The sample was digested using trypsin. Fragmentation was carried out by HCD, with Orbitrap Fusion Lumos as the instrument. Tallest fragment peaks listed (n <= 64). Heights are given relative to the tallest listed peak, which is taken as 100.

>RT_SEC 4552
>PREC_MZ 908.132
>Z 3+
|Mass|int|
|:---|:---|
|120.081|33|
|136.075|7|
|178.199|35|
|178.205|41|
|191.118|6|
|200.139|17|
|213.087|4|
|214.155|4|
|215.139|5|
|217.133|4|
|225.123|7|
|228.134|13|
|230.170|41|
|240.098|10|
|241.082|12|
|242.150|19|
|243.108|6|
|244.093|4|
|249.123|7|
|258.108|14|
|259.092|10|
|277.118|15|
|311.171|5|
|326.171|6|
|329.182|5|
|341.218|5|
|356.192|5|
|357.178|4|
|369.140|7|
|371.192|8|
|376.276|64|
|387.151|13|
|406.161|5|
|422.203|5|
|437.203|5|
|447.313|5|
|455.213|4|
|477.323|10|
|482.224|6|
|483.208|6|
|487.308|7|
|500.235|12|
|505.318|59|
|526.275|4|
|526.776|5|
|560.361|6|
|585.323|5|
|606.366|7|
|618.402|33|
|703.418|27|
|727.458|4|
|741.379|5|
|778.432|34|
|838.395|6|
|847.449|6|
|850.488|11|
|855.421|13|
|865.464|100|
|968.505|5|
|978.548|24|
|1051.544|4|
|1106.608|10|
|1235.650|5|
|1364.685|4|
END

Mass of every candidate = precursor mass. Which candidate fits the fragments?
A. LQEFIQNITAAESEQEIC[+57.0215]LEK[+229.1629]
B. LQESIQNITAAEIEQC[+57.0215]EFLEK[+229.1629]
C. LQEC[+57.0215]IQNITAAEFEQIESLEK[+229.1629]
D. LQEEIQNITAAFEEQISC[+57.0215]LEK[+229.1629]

D, sequence LQEEIQNITAAFEEQISC[+57.0215]LEK[+229.1629].

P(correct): 0.99
Fragment annotation:
120.081: immonium F
200.139: int NI-28
214.155: a2
215.139: int IT
225.123: b2-17
228.134: int NI
230.170: cleaved tag
240.098: int QE-18
241.082: int EE-18
242.150: b2
243.108: int QN
249.123: int FE-28
258.108: int QE
259.092: int EE
277.118: int FE
311.171: int NIT-18
329.182: int NIT
356.192: int IQN
369.140: int QEE-18
371.192: b3
376.276: y1
387.151: int QEE
406.161: int FEE
482.224: b4-18
483.208: b4-17
487.308: y2-18
500.235: b4
505.318: y2
618.402: y3
741.379: b6
778.432: y4
838.395: b7-17
847.449: y5-18
855.421: b7
865.464: y5
968.505: b8
978.548: y6
1051.544: b9-18
1106.608: y7
1235.650: y8
1364.685: y9